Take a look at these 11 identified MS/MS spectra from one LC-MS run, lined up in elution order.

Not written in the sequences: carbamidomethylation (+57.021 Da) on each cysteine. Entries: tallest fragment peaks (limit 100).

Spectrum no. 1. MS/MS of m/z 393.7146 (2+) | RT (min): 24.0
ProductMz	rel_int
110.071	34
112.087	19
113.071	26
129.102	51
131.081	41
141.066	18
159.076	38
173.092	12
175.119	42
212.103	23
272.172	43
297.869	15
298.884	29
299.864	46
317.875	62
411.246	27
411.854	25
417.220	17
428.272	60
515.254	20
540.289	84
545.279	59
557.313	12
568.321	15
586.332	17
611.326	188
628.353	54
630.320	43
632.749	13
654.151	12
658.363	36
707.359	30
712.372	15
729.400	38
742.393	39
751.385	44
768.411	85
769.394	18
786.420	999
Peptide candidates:
- GTAERPR | confident, 99%
Assigned peaks:
m/z 112.087: imm. R-NH3
m/z 131.081: a(2)
m/z 141.066: b(2)-H2O
m/z 159.076: b(2)
m/z 175.119: y(1)
m/z 212.103: b(3)-H2O
m/z 272.172: y(2)
m/z 411.246: y(3)-NH3
m/z 428.272: y(3)
m/z 515.254: b(5)
m/z 540.289: y(4)-NH3
m/z 557.313: y(4)
m/z 611.326: y(5)-NH3
m/z 628.353: y(5)
m/z 712.372: y(6)-NH3
m/z 729.400: y(6)
m/z 786.420: prec

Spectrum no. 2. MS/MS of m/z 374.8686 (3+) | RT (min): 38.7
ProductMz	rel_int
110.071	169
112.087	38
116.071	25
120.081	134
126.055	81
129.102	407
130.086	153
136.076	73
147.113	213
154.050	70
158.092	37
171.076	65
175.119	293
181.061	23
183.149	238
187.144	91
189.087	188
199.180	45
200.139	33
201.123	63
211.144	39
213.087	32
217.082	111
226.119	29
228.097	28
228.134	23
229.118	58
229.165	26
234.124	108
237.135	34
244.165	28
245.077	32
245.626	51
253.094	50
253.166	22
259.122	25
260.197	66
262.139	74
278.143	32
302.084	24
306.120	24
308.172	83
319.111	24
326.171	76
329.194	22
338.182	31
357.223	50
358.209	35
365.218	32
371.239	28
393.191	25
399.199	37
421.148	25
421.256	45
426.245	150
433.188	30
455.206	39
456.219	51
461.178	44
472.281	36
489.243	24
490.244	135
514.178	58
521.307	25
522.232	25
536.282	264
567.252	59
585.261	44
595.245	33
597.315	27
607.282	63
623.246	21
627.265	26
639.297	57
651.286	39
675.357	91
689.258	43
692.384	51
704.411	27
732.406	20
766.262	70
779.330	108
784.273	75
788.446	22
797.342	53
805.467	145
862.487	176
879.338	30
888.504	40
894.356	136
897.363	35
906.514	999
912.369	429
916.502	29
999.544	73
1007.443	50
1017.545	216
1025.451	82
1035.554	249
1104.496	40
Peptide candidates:
- SETLRPTYR | confident, 99%
Assigned peaks:
m/z 112.087: imm. R-NH3
m/z 136.076: imm. Y
m/z 158.092: y(1)-NH3
m/z 175.119: y(1)
m/z 189.087: a(2)
m/z 217.082: b(2)
m/z 338.182: y(2)
m/z 371.239: TLR internal
m/z 536.282: y(4)
m/z 675.357: y(5)-NH3
m/z 692.384: y(5)
m/z 788.446: y(6)-NH3
m/z 805.467: y(6)
m/z 888.504: y(7)-H2O
m/z 906.514: y(7)
m/z 1017.545: y(8)-H2O
m/z 1035.554: y(8)

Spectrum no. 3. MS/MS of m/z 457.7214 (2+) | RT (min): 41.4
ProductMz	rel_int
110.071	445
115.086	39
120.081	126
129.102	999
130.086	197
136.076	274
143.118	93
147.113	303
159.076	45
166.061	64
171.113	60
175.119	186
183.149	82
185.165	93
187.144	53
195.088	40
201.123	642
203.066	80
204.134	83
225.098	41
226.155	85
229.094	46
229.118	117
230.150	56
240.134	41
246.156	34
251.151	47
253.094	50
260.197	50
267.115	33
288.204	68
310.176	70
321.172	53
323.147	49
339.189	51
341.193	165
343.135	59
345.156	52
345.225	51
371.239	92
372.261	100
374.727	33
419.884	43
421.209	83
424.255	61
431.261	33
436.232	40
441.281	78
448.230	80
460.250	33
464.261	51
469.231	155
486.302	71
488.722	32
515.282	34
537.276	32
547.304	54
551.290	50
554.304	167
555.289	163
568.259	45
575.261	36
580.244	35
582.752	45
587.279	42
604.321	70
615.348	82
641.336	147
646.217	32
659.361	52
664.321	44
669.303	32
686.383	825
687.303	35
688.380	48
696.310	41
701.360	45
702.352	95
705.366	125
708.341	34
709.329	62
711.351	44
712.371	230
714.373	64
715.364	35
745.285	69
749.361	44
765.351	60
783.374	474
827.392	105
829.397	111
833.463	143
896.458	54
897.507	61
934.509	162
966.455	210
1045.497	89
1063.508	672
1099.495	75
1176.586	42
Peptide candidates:
- SDASHELR | probable, 85%
- something else | unlikely, 15%
Assigned peaks:
m/z 110.071: imm. H
m/z 175.119: y(1)
m/z 203.066: b(2)
m/z 288.204: y(2)
m/z 321.172: y(5)++
m/z 537.276: y(4)-NH3
m/z 554.304: y(4)
m/z 641.336: y(5)
m/z 712.371: y(6)
m/z 827.392: y(7)

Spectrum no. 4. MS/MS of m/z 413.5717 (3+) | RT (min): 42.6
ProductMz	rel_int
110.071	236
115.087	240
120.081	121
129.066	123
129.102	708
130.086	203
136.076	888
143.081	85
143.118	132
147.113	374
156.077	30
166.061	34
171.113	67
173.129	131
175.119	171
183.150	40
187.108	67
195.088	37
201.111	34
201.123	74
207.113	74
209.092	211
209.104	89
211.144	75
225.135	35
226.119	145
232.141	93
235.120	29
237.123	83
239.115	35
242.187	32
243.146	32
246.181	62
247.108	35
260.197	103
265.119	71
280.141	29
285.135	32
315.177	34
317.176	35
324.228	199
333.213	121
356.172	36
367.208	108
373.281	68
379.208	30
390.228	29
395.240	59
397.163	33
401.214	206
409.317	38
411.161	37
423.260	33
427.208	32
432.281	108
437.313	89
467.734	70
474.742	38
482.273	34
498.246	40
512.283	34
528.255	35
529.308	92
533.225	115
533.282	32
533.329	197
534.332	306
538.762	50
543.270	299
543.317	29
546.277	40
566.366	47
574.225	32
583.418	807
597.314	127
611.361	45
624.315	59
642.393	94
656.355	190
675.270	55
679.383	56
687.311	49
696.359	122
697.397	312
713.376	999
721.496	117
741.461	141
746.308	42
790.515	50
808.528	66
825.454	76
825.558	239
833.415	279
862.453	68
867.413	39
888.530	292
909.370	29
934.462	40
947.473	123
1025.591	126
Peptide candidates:
- AAAHFVIKPER | confident, 98%
Assigned peaks:
m/z 110.071: imm. H
m/z 115.087: a(2)
m/z 120.081: imm. F
m/z 143.081: b(2)
m/z 175.119: y(1)
m/z 201.111: y(3)++
m/z 401.214: y(3)
m/z 498.246: b(5)
m/z 512.283: y(4)-NH3
m/z 529.308: y(4)
m/z 597.314: b(6)
m/z 642.393: y(5)
m/z 741.461: y(6)
m/z 888.530: y(7)
m/z 1025.591: y(8)

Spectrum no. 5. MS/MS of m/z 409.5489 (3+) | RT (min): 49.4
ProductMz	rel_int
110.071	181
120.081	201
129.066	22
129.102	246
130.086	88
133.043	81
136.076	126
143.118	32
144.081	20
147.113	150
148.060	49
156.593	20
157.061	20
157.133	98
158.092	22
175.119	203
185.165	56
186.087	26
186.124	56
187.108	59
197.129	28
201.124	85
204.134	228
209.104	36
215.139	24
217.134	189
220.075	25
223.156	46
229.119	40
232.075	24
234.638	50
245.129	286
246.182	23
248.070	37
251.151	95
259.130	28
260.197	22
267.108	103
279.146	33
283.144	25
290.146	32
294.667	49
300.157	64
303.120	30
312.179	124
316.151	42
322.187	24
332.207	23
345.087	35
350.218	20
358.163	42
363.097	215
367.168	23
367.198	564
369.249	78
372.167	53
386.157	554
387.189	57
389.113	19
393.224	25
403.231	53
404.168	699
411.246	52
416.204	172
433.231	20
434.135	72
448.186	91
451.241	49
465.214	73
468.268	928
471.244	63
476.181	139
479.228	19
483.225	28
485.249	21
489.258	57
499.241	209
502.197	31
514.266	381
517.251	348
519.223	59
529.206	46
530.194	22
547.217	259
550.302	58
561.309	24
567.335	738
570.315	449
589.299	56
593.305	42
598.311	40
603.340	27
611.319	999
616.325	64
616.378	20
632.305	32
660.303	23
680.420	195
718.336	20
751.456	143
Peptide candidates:
- CSDIAIVGVHR | confident, 99%
Assigned peaks:
m/z 110.071: imm. H
m/z 133.043: a(1)
m/z 156.593: y(2)++
m/z 158.092: y(1)-NH3
m/z 175.119: y(1)
m/z 220.075: a(2)
m/z 234.638: y(4)++
m/z 248.070: b(2)
m/z 300.157: DIA internal
m/z 312.179: y(2)
m/z 316.151: SDI internal
m/z 345.087: b(3)-H2O
m/z 363.097: b(3)
m/z 369.249: IVGV internal
m/z 387.189: SDIA internal
m/z 393.224: VGVH internal
m/z 411.246: y(3)
m/z 448.186: a(4)
m/z 451.241: y(4)-NH3
m/z 468.268: y(4)
m/z 476.181: b(4)
m/z 519.223: a(5)
m/z 529.206: b(5)-H2O
m/z 547.217: b(5)
m/z 567.335: y(5)
m/z 632.305: a(6)
m/z 660.303: b(6)
m/z 680.420: y(6)
m/z 751.456: y(7)

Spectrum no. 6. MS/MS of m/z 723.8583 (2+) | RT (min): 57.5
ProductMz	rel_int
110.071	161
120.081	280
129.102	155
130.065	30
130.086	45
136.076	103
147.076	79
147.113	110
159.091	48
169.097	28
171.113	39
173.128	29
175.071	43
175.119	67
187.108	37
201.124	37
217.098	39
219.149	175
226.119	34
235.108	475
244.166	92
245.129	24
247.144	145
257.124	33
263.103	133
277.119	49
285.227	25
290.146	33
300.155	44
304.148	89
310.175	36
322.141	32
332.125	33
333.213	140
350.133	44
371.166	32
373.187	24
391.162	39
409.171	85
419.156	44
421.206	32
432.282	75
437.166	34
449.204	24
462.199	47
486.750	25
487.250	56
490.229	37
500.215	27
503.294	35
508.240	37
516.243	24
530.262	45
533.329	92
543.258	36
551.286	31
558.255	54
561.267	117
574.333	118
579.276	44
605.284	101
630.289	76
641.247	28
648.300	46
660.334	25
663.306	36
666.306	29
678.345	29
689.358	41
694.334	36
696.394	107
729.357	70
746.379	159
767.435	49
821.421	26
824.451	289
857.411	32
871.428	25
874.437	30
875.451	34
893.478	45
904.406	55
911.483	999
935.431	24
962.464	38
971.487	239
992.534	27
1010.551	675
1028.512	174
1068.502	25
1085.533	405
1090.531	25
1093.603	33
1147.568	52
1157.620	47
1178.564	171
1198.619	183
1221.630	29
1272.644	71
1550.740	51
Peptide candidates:
- SSN[Deamidated]FVSGAYTVSVK | confident, 99%
Assigned peaks:
m/z 120.081: imm. F
m/z 129.102: y(1)-H2O
m/z 130.086: y(1)-NH3
m/z 136.076: imm. Y
m/z 147.076: a(2)
m/z 147.113: y(1)
m/z 175.071: b(2)
m/z 332.125: SN[Deamidated]F-H2O internal
m/z 333.213: y(3)
m/z 350.133: SN[Deamidated]F internal
m/z 409.171: a(4)
m/z 419.156: b(4)-H2O
m/z 432.282: y(4)
m/z 437.166: b(4)
m/z 449.204: SN[Deamidated]FV internal
m/z 533.329: y(5)
m/z 696.394: y(6)
m/z 767.435: y(7)
m/z 824.451: y(8)
m/z 893.478: y(9)-H2O
m/z 911.483: y(9)
m/z 992.534: y(10)-H2O
m/z 1010.551: y(10)
m/z 1157.620: y(11)
m/z 1272.644: y(12)

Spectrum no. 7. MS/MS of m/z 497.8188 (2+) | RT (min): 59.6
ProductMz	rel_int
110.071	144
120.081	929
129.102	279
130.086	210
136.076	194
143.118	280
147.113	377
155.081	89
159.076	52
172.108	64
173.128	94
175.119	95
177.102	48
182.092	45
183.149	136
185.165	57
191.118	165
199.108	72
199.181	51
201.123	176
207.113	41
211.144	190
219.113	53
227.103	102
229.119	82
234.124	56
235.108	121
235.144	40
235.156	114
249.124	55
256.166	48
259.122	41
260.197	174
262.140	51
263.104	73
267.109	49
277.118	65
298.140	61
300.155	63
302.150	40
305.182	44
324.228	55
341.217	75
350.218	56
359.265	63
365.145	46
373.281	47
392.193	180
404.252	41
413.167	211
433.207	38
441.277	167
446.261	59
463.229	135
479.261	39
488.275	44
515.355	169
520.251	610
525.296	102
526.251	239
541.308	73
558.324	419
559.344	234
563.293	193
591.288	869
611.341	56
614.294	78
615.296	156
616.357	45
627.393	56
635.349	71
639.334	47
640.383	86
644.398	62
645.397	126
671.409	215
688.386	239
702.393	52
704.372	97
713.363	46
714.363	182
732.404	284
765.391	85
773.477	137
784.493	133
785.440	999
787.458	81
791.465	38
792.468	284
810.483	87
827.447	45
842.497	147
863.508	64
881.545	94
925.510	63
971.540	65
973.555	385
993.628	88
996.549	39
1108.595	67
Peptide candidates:
- IPIIPGSGLK | confident, 99%
Assigned peaks:
m/z 129.102: y(1)-H2O
m/z 130.086: y(1)-NH3
m/z 147.113: y(1)
m/z 183.149: a(2)
m/z 211.144: b(2)
m/z 260.197: y(2)
m/z 324.228: b(3)
m/z 404.252: y(4)
m/z 441.277: y(9)++
m/z 558.324: y(6)
m/z 671.409: y(7)
m/z 784.493: y(8)
m/z 881.545: y(9)

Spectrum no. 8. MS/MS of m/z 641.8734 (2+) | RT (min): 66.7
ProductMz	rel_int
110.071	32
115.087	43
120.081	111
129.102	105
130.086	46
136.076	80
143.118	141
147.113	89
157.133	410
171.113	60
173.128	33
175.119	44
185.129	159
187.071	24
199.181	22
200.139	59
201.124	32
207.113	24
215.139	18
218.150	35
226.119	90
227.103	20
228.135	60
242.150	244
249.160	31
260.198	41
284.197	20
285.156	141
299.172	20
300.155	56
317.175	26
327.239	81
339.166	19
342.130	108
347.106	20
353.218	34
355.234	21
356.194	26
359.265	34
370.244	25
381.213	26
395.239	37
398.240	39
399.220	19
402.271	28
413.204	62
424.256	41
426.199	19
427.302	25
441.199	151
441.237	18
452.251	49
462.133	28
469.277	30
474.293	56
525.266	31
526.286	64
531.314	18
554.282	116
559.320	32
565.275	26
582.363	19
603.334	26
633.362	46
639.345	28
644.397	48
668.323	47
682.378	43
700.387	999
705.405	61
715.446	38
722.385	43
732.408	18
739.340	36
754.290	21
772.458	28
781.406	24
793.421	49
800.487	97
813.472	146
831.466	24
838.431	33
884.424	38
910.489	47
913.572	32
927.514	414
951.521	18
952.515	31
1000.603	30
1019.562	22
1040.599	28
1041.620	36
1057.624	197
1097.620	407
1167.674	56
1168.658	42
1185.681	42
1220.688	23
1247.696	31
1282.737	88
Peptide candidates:
- PQGSLGVLEALAK | probable, 90%
Assigned peaks:
m/z 129.102: y(1)-H2O
m/z 130.086: y(1)-NH3
m/z 147.113: y(1)
m/z 200.139: y(2)-H2O
m/z 201.124: y(2)-NH3
m/z 218.150: y(2)
m/z 226.119: b(2)
m/z 402.271: y(4)
m/z 531.314: y(5)
m/z 633.362: prec-NH3++
m/z 639.345: b(7)
m/z 644.397: y(6)
m/z 800.487: y(8)
m/z 913.572: y(9)
m/z 952.515: b(10)
m/z 1000.603: y(10)
m/z 1040.599: y(11)-NH3
m/z 1057.624: y(11)
m/z 1167.674: y(12)-H2O
m/z 1168.658: y(12)-NH3
m/z 1185.681: y(12)
m/z 1282.737: prec

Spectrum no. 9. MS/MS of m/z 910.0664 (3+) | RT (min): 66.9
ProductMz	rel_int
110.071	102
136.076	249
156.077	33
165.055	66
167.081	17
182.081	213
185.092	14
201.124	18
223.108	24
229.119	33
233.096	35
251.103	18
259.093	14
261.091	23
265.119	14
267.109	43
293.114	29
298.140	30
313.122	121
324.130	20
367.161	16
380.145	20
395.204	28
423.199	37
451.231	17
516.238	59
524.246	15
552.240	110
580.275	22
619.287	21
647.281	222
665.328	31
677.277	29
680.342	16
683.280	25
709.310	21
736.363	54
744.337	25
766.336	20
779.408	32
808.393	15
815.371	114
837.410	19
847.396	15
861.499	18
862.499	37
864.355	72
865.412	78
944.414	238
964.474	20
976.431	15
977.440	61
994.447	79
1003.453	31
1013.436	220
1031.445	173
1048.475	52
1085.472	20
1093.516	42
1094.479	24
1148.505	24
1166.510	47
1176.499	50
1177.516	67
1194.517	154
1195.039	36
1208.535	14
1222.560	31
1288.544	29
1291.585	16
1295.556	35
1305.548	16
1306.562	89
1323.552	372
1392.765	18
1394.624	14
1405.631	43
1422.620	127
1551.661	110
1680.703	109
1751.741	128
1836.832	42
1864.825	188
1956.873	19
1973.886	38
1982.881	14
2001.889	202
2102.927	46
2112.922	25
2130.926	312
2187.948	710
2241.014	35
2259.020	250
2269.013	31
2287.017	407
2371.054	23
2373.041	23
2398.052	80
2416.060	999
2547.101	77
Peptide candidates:
- TREEMPAESYEVEEAIHEGVEMY | confident, 99%
Assigned peaks:
m/z 110.071: imm. H
m/z 136.076: imm. Y
m/z 182.081: y(1)
m/z 201.124: EV-CO internal
m/z 223.108: SY-CO internal
m/z 229.119: EV internal
m/z 233.096: EM-CO internal
m/z 251.103: SY internal
m/z 259.093: EE internal
m/z 261.091: EM internal
m/z 265.119: YE-CO internal
m/z 267.109: HE internal
m/z 293.114: YE internal
m/z 298.140: PAE internal
m/z 313.122: y(2)
m/z 324.130: HEG internal
m/z 380.145: ESY internal
m/z 423.199: HEGV internal
m/z 451.231: EAIH internal
m/z 516.238: b(4)
m/z 619.287: a(5)
m/z 647.281: b(5)
m/z 677.277: PAESYE internal
m/z 744.337: b(6)
m/z 815.371: b(7)
m/z 864.355: y(7)
m/z 944.414: b(8)
m/z 977.440: y(8)
m/z 1003.453: a(9)
m/z 1013.436: b(9)-H2O
m/z 1031.445: b(9)
m/z 1048.475: y(9)
m/z 1085.472: b(19)-H2O++
m/z 1094.479: b(19)++
m/z 1166.510: a(10)
m/z 1176.499: b(10)-H2O
m/z 1177.516: y(10)
m/z 1194.517: b(10)
m/z 1208.535: b(21)++
m/z 1288.544: y(11)-H2O
m/z 1295.556: a(11)
m/z 1305.548: b(11)-H2O
m/z 1306.562: y(11)
m/z 1323.552: b(11)
m/z 1394.624: a(12)
m/z 1405.631: y(12)
m/z 1422.620: b(12)
m/z 1551.661: b(13)
m/z 1680.703: b(14)
m/z 1751.741: b(15)
m/z 1836.832: a(16)
m/z 1864.825: b(16)
m/z 1973.886: a(17)
m/z 2001.889: b(17)
m/z 2102.927: a(18)
m/z 2112.922: b(18)-H2O
m/z 2130.926: b(18)
m/z 2187.948: b(19)
m/z 2259.020: a(20)
m/z 2269.013: b(20)-H2O
m/z 2287.017: b(20)
m/z 2398.052: b(21)-H2O
m/z 2416.060: b(21)
m/z 2547.101: b(22)

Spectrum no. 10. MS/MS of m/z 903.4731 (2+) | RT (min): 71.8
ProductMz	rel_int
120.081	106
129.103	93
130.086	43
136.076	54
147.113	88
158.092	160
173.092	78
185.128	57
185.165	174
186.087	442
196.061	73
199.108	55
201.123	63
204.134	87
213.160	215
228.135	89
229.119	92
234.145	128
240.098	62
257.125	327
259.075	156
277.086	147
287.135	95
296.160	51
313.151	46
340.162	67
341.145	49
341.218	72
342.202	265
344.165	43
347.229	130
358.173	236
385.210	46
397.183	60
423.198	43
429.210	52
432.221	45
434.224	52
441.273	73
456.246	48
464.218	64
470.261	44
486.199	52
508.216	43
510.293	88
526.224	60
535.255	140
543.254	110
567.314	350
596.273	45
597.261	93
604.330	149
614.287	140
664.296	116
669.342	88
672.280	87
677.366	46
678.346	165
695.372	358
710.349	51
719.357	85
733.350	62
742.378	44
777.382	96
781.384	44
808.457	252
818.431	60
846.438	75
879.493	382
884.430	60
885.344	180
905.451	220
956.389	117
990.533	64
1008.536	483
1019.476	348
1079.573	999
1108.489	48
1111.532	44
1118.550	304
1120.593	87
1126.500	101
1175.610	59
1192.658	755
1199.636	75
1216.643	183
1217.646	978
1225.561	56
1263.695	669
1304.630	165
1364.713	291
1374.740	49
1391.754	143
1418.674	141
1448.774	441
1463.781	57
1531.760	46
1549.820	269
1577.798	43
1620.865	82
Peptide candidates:
- NAATGQALAEAIQGYLSK | confident, 99%
Assigned peaks:
m/z 129.103: y(1)-H2O
m/z 130.086: y(1)-NH3
m/z 136.076: imm. Y
m/z 147.113: y(1)
m/z 158.092: a(2)
m/z 173.092: AT internal
m/z 185.128: AL internal
m/z 186.087: b(2)
m/z 201.123: LS internal
m/z 234.145: y(2)
m/z 240.098: b(3)-NH3
m/z 257.125: b(3)
m/z 287.135: TGQ internal
m/z 340.162: b(4)-H2O
m/z 341.145: b(4)-NH3
m/z 347.229: y(3)
m/z 358.173: b(4)
m/z 385.210: ALAE internal
m/z 397.183: b(5)-H2O
m/z 510.293: y(4)
m/z 526.224: b(6)-NH3
m/z 543.254: b(6)
m/z 567.314: y(5)
m/z 596.273: b(7)-H2O
m/z 597.261: b(7)-NH3
m/z 614.287: b(7)
m/z 677.366: y(6)-H2O
m/z 678.346: y(6)-NH3
m/z 695.372: y(6)
m/z 710.349: b(8)-NH3
m/z 781.384: b(9)-NH3
m/z 808.457: y(7)
m/z 879.493: y(8)
m/z 990.533: y(9)-H2O
m/z 1008.536: y(9)
m/z 1079.573: y(10)
m/z 1192.658: y(11)
m/z 1263.695: y(12)
m/z 1391.754: y(13)
m/z 1448.774: y(14)
m/z 1549.820: y(15)
m/z 1620.865: y(16)

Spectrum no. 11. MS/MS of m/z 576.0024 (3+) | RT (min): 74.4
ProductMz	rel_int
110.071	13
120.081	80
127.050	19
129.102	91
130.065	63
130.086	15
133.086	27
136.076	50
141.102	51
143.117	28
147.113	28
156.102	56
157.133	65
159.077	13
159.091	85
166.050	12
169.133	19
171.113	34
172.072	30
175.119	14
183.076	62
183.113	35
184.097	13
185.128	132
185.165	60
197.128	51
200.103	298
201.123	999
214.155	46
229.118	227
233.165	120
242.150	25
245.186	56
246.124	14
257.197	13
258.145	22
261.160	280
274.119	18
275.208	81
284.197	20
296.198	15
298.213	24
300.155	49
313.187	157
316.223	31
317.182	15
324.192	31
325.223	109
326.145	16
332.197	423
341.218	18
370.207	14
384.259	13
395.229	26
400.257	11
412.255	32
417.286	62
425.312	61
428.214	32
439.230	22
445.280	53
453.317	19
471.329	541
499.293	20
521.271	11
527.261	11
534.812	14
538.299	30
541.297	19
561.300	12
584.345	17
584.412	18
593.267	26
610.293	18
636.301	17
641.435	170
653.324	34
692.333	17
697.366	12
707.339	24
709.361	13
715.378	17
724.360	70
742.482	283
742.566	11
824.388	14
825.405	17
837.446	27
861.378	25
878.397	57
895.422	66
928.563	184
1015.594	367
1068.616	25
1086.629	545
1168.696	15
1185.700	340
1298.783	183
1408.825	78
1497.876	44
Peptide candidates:
- DIAQIVASWTGIPVKK | confident, 99%
Assigned peaks:
m/z 129.102: y(1)-H2O
m/z 130.086: y(1)-NH3
m/z 143.117: VA-CO internal
m/z 147.113: y(1)
m/z 157.133: IA-CO internal
m/z 159.077: AS internal
m/z 159.091: imm. W
m/z 169.133: PV-CO internal
m/z 171.113: VA internal
m/z 185.128: IA internal
m/z 197.128: PV internal
m/z 200.103: AQ internal
m/z 201.123: a(2)
m/z 214.155: QI-CO internal
m/z 229.118: b(2)
m/z 242.150: QI internal
m/z 246.124: SW-CO internal
m/z 257.197: y(2)-H2O
m/z 258.145: VAS internal
m/z 274.119: SW internal
m/z 275.208: y(2)
m/z 284.197: y(5)-NH3++
m/z 300.155: b(3)
m/z 313.187: IAQ internal
m/z 325.223: PVK internal
m/z 341.218: QIV internal
m/z 412.255: AQIV internal
m/z 428.214: b(4)
m/z 453.317: y(4)-H2O
m/z 471.329: y(4)
m/z 499.293: y(9)-H2O++
m/z 534.812: y(10)-H2O++
m/z 541.297: b(5)
m/z 584.345: y(11)-H2O++
m/z 584.412: y(5)
m/z 641.435: y(6)
m/z 742.482: y(7)
m/z 928.563: y(8)
m/z 1015.594: y(9)
m/z 1068.616: y(10)-H2O
m/z 1086.629: y(10)
m/z 1185.700: y(11)
m/z 1298.783: y(12)
m/z 1408.825: y(13)-H2O
m/z 1497.876: y(14)

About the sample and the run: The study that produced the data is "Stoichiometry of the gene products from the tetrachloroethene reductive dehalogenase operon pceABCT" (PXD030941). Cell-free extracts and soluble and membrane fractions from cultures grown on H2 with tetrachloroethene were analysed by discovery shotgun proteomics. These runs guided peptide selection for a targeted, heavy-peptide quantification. Proteins were cut into peptides with trypsin. Measured on Orbitrap Exploris 480.